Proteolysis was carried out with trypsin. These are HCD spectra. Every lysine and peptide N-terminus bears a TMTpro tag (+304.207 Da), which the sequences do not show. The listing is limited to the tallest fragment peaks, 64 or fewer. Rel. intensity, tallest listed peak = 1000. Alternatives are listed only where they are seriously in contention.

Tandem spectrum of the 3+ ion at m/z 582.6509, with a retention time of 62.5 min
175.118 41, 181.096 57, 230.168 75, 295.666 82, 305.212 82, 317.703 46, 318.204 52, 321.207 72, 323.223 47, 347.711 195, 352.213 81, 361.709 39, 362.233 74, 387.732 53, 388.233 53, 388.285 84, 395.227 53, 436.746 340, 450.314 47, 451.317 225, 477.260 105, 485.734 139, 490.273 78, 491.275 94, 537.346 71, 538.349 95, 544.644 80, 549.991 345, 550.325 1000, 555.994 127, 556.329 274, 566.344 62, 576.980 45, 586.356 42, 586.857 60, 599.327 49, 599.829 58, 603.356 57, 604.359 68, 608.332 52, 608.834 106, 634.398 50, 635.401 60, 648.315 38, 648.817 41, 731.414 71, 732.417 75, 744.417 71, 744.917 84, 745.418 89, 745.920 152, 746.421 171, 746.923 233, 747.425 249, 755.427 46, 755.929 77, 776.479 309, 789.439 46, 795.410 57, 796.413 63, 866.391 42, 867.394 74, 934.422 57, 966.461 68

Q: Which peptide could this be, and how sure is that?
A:
1. GDGVRT(+79.97)PLDK - 99%

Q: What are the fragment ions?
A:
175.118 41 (?), 181.096 57 (?), 230.168 75 (?), 295.666 82 (?), 305.212 82 (whole tag), 317.703 46 (?), 318.204 52 (?), 321.207 72 (?), 323.223 47 (?), 347.711 195 (?), 352.213 81 (?), 361.709 39 (?), 362.233 74 (b1), 387.732 53 (?), 388.233 53 (?), 388.285 84 (?), 395.227 53 (b5 2+), 436.746 340 (b6-H3PO4 2+), 450.314 47 (?), 451.317 225 (y1), 477.260 105 (b2), 485.734 139 (b6 2+), 490.273 78 (?), 491.275 94 (?), 537.346 71 (?), 538.349 95 (?), 544.644 80 (?), 549.991 345 (precursor-H3PO4 3+), 550.325 1000 (?), 555.994 127 (?), 556.329 274 (?), 566.344 62 (y2), 576.980 45 (?), 586.356 42 (y8-H3PO4 2+), 586.857 60 (y8-H3PO4 2+ 13C), 599.327 49 (b9-H3PO4 2+), 599.829 58 (b9-H3PO4 2+ 13C), 603.356 57 (?), 604.359 68 (?), 608.332 52 (?), 608.834 106 (?), 634.398 50 (?), 635.401 60 (?), 648.315 38 (b9 2+), 648.817 41 (b9 2+ 13C), 731.414 71 (?), 732.417 75 (?), 744.417 71 (?), 744.917 84 (?), 745.418 89 (?), 745.920 152 (?), 746.421 171 (?), 746.923 233 (?), 747.425 249 (?), 755.427 46 (?), 755.929 77 (?), 776.479 309 (y4), 789.439 46 (?), 795.410 57 (?), 796.413 63 (?), 866.391 42 (?), 867.394 74 (?), 934.422 57 (?), 966.461 68 (?)

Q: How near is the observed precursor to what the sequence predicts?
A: From the calculated m/z, 582.6529, an error of -3.5 ppm follows.

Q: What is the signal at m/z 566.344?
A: What appears at m/z 566.344 is y2, namely the last 2 residues (DK), charge 1+.